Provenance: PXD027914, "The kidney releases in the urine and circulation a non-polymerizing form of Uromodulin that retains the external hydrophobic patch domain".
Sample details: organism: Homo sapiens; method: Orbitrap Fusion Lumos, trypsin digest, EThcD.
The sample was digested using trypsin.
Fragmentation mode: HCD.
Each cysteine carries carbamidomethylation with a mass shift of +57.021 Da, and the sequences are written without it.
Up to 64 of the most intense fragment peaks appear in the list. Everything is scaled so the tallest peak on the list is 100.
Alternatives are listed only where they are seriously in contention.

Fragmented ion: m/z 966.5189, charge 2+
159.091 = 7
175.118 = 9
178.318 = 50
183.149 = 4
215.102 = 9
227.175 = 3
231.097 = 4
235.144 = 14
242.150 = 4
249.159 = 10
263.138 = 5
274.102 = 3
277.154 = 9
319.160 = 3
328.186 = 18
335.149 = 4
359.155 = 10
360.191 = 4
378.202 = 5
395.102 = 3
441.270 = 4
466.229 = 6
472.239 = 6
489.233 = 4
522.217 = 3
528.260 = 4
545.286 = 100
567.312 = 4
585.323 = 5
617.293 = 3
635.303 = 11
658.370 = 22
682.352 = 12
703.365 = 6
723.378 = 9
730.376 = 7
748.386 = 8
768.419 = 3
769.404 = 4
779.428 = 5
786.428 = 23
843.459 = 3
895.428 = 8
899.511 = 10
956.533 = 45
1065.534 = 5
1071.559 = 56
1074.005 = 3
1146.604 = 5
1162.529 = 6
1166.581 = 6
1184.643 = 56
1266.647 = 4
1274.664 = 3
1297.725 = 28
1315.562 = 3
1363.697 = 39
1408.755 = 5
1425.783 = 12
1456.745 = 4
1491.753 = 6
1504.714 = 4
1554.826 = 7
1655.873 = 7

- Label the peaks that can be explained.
  - 175.118: y1
- 227.175: internal LL
- 231.097: internal TE
- 242.150: internal QL
- 249.159: a2
- 277.154: b2
- 335.149: y2
- 359.155: internal TEQ
- 360.191: b3-H2O
- 378.202: b3
- 472.239: internal TEQL
- 489.233: b4-H2O
- 522.217: internal YTEQ
- 528.260: y4-NH3
- 545.286: y4
- 617.293: b5-H2O
- 635.303: b5
- 658.370: y5
- 730.376: b6-H2O
- 748.386: b6
- 769.404: y6-NH3
- 786.428: y6
- 843.459: b7-H2O
- 899.511: y7
- 956.533: y8
- 1071.559: y9
- 1146.604: b10
- 1184.643: y10
- 1274.664: b11
- 1297.725: y11
- 1408.755: y12-NH3
- 1425.783: y12
- 1554.826: y13
- 1655.873: y14

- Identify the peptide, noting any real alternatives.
  LYTEQLLDGLQIPLCR
Posterior probability: 99%
Also possible: n/a